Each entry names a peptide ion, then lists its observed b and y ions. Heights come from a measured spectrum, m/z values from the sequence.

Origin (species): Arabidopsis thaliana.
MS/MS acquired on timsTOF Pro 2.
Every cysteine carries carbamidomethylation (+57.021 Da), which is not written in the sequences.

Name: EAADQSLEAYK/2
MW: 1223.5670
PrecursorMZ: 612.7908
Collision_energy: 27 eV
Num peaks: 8
310.176 22 y2
381.213 100 y3
510.256 43 y4
710.372 98 y6
715.326 26 b7
838.430 31 y7
953.457 44 y8
1024.495 66 y9

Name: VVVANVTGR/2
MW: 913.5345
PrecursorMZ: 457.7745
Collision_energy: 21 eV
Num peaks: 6
432.257 54 y4
546.299 72 y5
582.361 17 b6
617.337 94 y6
716.405 100 y7
815.473 85 y8

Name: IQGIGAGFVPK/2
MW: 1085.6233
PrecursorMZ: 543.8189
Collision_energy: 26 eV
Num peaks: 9
242.150 34 b2
299.171 100 b3
343.234 63 y3
547.324 74 y5
675.382 48 y7
744.404 44 b8
788.466 92 y8
845.488 66 y9
973.547 81 y10

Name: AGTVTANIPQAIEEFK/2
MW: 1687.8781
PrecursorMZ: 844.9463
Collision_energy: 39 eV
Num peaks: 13
430.230 38 b5
501.267 68 b6
552.266 30 y4
615.310 37 b7
665.350 30 y5
728.394 29 b8
736.388 16 y6
864.446 41 y7
961.499 100 y8
1074.583 26 y9
1188.626 36 y10
1259.663 44 y11
1360.711 40 y12

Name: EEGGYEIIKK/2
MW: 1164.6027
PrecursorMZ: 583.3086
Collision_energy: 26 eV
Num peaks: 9
275.208 8 y2
388.292 81 y3
501.376 100 y4
536.199 73 b5
630.419 99 y5
778.325 50 b7
793.482 82 y6
907.525 51 y8
1036.567 48 y9